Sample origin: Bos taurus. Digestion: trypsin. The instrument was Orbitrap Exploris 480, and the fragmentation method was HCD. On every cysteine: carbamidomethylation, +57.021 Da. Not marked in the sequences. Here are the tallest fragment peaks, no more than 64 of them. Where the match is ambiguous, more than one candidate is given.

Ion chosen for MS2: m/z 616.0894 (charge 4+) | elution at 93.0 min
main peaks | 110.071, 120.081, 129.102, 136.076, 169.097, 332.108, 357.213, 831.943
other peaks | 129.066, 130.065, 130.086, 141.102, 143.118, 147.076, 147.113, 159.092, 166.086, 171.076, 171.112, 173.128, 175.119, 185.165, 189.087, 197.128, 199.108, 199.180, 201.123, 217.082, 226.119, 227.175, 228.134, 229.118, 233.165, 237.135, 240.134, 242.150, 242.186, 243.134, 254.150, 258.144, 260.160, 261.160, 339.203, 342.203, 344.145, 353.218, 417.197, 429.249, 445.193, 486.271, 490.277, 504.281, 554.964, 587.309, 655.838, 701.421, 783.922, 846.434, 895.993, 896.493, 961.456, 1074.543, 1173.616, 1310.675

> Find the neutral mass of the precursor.
The m/z less the proton mass (1.00728), all multiplied by 4, is 2460.328 Da.

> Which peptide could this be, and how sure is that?
TDDLILKPGVVHVIDIDRGEEK
Certainty: confident

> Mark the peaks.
{"110.071": "immonium H", "129.102": "y1-H2O", "130.086": "y1-NH3", "147.113": "y1", "189.087": "a2", "217.082": "b2", "254.150": "int. PGV", "258.144": "y2-H2O", "332.108": "b3", "342.203": "int. DLI", "344.145": "int. DDL", "353.218": "int. PGVV", "417.197": "a4", "445.193": "b4", "490.277": "int. PGVVH", "554.964": "y15+++", "587.309": "y10++", "655.838": "y11++", "831.943": "y15++", "846.434": "y7", "895.993": "y16++", "896.493": "y16++ isotope", "961.456": "y8", "1074.543": "y9", "1173.616": "y10", "1310.675": "y11"}

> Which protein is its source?
Aquaporin-4 (AQP4, O77750), residues 289 to 310.

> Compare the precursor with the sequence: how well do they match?
The expected m/z is 616.0879, making the error +2.5 ppm.